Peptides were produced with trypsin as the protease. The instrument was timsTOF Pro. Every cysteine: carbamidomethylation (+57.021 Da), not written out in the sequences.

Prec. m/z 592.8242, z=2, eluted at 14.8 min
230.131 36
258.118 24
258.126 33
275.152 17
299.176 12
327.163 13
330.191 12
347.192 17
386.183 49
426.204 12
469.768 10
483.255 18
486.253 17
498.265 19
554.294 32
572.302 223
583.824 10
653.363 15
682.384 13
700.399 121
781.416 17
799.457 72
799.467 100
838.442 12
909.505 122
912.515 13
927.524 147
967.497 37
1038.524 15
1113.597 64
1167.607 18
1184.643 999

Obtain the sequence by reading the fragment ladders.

Precursor: m/z 592.8242; charge: 2+; neutral mass: 1183.634 Da.

The y-ion series, read from the C-terminus, with a start of 19.018 (water plus a proton):
y? 347.192: +328.174 = an unread stretch
y? 572.302: +225.110 = a gap, perhaps P + Q
y? 700.399: +128.097 = K
y? 799.467: +99.068 = V
y? 927.524: +128.057 = Q
y? 1113.597: +186.073 = W
Remaining mass between the last y ion and MH+: 71.04 = A

In the b series, reading runs from the N-terminus and begins at a proton (1.007):
b2 258.126: +257.119 = a gap, perhaps A + W, or E + K, or E + Q
b3 386.183: +128.057 = Q
b? 838.442: +452.259 = an unread stretch
b? 967.497: +129.055 = E
b? 1038.524: +71.027 = A
Going from the last b ion to the whole peptide (MH+ minus water): 128.11 = K

From these steps alone: AWQVK<225.110>EAK.

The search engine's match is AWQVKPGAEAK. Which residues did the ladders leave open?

225.110 Da is PGA, whose residues add up to 225.111.
Peptide mass: 1183.635 Da (calculated).

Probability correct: 99%
Ion assignments: 347.192 = y3; 572.302 = y6; 700.399 = y7; 799.467 = y8; 927.524 = y9; 1113.597 = y10; 258.126 = b2; 386.183 = b3; 838.442 = b8; 967.497 = b9; 1038.524 = b10; 554.294 = y6-H2O; 682.384 = y7-H2O; 909.505 = y9-H2O; 230.131 = a2; 583.824 = parent-H2O++; 1184.643 = parent